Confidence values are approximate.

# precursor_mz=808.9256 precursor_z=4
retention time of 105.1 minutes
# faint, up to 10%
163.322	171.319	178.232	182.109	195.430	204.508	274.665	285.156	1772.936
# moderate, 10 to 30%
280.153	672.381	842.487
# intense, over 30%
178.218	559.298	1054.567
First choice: GLNVDQLNMLGEK[GG]LLGPNASPDGLIPWTR
Confidence: possible, 60%
Measured neutral mass: 3231.673 Da
Annotation: 280.153 y4^2 | 285.156 b3 | 559.298 y4 | 672.381 y5 | 842.487 y7 | 1054.567 y9

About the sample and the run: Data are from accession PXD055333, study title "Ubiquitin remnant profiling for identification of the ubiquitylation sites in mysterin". The sample is from Homo sapiens. The sample: strain: HEK293T; material: cells; genotype: mysterin RING finger and RZ finger mutant (H4014N/H4509A) overexpression; extract: K-ε-GG ubiquitin remnant peptide enrichment. Digestion protease: trypsin. The instrument in this experiment was Orbitrap Fusion Lumos; ions were fragmented by HCD.